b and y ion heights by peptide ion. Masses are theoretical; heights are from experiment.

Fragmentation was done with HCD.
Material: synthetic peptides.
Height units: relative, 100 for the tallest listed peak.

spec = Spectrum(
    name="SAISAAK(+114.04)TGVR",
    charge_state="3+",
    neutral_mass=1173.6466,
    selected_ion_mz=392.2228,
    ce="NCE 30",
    peaks=[(159.076,61,"b2+"),(175.119,18,"y1+"),(272.160,10,"b3+"),(274.187,4,"y2+"),(331.209,38,"y3+"),(337.701,13,"y5++"),(359.193,3,"b4+"),(373.219,29,"y6++"),(408.738,14,"y7++"),(432.257,100,"y4+"),(451.241,1,"b9++"),(452.254,15,"y8++"),(501.267,1,"b6+"),(508.796,3,"y9++"),(674.394,34,"y5+"),(745.432,53,"y6+"),(816.469,33,"y7+"),(903.501,47,"y8+")]
)

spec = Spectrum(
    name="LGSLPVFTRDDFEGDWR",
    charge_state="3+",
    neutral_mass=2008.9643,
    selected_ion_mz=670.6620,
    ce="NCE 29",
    peaks=[(171.113,9,"b2+"),(175.119,2,"y1+"),(258.145,22,"b3+"),(361.198,38,"y2+"),(371.229,2,"b4+"),(533.247,3,"y4+"),(648.784,2,"y10++"),(722.318,9,"y11++"),(771.852,6,"y12++"),(809.358,3,"y6+"),(820.379,100,"y13++"),(876.921,4,"y14++"),(920.437,10,"y15++"),(948.947,17,"y16++")]
)

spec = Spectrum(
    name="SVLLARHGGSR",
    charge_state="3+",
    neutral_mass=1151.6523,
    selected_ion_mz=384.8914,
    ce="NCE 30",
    peaks=[(175.119,5,"y1+"),(187.108,11,"b2+"),(257.130,2,"y5++"),(300.192,2,"b3+"),(335.181,2,"y6++"),(370.699,15,"y7++"),(376.194,4,"y4+"),(427.241,38,"y8++"),(483.783,100,"y9++"),(513.253,7,"y5+"),(533.317,3,"y10++")]
)